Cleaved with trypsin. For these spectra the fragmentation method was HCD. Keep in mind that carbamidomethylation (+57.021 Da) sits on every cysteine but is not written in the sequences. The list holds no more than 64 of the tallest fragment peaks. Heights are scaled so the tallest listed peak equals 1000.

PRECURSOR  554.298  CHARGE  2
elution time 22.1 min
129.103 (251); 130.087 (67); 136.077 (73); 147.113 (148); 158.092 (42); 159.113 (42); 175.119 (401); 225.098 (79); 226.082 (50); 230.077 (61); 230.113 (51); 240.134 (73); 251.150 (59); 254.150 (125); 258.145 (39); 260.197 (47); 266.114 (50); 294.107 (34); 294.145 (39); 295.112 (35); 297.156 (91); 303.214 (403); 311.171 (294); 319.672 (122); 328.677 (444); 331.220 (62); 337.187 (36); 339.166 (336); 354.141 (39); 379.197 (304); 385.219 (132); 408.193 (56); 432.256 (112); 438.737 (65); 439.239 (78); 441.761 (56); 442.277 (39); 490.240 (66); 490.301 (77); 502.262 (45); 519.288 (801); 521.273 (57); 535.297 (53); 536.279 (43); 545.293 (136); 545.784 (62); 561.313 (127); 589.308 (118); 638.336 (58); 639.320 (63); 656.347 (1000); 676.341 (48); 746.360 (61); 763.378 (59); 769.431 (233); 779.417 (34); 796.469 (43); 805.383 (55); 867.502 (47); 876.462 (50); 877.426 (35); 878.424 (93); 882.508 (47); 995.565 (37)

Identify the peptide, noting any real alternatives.
[-17.0265]-QNLLHSEKR
Assignment confidence: 99%

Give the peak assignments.
175.12 y(1), 303.21 y(2), 432.26 y(3), 519.29 y(4), 656.35 y(5), 328.68 y(5)++, 769.43 y(6), 385.22 y(6)++, 882.51 y(7), 441.76 y(7)++, 226.08 b(2), 339.17 b(3), 589.31 b(5), 676.34 b(6), 805.38 b(7), 158.09 y(1)-NH3, 502.26 y(4)-NH3, 638.34 y(5)-H2O, 639.32 y(5)-NH3, 319.67 y(5)-H2O++, 311.17 a(3), 561.31 a(5), 545.29 parent-H2O++, 545.78 parent-NH3++, 225.10 internal HS, 240.13 internal EK-H2O, 251.15 internal LH, 258.15 internal EK, 354.14 internal HSE

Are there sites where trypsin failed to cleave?
1 (after K8).

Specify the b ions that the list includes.
b2, b3, b5, b6 and b7.

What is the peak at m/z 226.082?
The ion at m/z 226.082 is b(2), corresponding to the first 2 residues (QN), charge 1+.